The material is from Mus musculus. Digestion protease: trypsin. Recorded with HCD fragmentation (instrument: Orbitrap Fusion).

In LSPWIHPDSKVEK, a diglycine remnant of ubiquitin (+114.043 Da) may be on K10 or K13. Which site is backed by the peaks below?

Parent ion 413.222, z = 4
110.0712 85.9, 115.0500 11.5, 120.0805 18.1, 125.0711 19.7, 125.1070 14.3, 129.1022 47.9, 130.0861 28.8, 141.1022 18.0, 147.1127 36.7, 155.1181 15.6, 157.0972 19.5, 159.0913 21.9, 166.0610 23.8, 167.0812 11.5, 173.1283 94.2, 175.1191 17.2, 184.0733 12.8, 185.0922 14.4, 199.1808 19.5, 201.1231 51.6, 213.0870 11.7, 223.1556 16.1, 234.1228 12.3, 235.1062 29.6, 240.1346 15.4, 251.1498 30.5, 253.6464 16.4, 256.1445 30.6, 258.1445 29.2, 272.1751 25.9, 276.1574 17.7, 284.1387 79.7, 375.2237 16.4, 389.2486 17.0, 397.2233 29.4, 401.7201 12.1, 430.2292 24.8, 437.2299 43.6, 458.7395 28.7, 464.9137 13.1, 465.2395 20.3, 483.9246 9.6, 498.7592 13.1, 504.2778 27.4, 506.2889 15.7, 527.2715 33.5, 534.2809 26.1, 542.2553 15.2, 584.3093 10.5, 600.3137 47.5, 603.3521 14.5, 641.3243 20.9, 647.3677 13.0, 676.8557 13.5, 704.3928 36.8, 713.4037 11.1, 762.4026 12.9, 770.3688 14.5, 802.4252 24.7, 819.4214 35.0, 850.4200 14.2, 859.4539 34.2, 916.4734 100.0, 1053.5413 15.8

The modification is assigned to K10: LSPWIHPDSK[GG]VEK. For y(1) at 147.1127, y(2) at 276.1574 and y(3) at 375.2237, K10 gives a match and placement on K13 gives none.

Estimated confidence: 0.99
Annotation:
- immonium H, 110.0712
- y(1)-18, 129.1022
- y(1)-17, 130.0861
- y(1), 147.1127
- immonium W, 159.0913
- a(2), 173.1283
- b(2), 201.1231
- y(2)-18, 258.1445
- y(2), 276.1574
- y(3), 375.2237
- PWI internal, 397.2233
- WIH internal, 437.2299
- y(7)^2, 458.7395
- y(11)^3, 483.9246
- y(8)^2, 527.2715
- PWIH internal, 534.2809
- PDSK[GG] internal, 542.2553
- PDSK[GG]V internal, 641.3243
- y(10)^2, 676.8557
- y(5), 704.3928
- PDSK[GG]VE internal, 770.3688
- y(6), 819.4214
- y(7), 916.4734
- y(8), 1053.5413